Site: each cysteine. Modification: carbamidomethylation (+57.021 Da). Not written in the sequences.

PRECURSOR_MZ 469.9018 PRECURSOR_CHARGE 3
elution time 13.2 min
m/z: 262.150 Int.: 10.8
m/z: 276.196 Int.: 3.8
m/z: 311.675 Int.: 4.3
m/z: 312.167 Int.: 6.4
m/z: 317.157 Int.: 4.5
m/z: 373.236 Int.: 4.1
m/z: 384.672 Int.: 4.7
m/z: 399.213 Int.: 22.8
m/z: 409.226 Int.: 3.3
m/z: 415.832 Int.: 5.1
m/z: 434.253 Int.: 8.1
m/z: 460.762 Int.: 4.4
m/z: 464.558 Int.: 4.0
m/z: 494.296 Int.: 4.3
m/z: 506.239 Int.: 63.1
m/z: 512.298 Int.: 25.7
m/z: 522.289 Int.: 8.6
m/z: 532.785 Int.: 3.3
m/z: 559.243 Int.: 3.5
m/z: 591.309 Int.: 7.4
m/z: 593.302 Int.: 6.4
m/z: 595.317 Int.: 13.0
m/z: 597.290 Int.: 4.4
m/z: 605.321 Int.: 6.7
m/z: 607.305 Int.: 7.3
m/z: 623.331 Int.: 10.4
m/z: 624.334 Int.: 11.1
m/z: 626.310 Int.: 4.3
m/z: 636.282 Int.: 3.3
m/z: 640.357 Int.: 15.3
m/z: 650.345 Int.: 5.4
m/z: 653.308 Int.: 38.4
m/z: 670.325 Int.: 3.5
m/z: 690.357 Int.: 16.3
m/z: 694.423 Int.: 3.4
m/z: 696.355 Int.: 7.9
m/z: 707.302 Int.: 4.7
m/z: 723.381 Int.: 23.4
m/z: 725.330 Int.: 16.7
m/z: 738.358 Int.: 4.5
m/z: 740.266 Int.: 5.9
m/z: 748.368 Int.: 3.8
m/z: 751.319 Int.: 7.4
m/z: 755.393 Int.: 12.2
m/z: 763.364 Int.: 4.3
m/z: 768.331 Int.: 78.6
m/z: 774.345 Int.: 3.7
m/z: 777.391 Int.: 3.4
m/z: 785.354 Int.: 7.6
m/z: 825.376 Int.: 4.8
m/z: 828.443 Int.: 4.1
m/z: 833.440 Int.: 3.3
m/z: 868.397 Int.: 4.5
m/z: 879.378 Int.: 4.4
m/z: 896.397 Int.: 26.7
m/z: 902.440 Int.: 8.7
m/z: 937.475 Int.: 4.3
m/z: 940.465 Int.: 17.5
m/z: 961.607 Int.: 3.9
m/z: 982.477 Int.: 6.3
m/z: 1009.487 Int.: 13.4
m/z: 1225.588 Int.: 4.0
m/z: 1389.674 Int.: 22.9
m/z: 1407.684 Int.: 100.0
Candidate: RFSDFDQLHSR, probability 99%
Modifications: none; Elemental formula: C61H90N20O19; Mass error: +10.3 ppm; Share of listed intensity explained: 57%; Cleavages seen: 6 of 10; Neutral mass: 1406.684 Da; Stretches of unproven order: R1-D4, S10-R11
Peak labels:
m/z 262.150: y(2)+
m/z 311.675: y(5)-H2O++
m/z 312.167: y(5)-NH3++
m/z 384.672: b(6)++
m/z 399.213: y(3)+
m/z 506.239: b(4)+
m/z 512.298: y(4)+
m/z 623.331: y(5)-NH3+
m/z 636.282: b(5)-NH3+
m/z 640.357: y(5)+
m/z 653.308: b(5)+
m/z 738.358: y(6)-NH3+
m/z 768.331: b(6)+
m/z 868.397: a(7)+
m/z 896.397: b(7)+
m/z 1009.487: b(8)+
m/z 1407.684: prec+

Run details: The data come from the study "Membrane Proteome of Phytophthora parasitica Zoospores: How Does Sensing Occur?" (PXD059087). In terms of species, the sample is from Phytophthora nicotianae. Sample details: material: zoospore flagella membrane fraction; time: zoospore stage; medium: V8 liquid medium, then 2% water agar for 7 days, zoospores released in water; extract: membrane-enriched (Mem-PER), SDS-PAGE gel band in-gel tryptic digest. The protein sample was treated with trypsin for digestion. Mass spectrometer used: timsTOF Pro.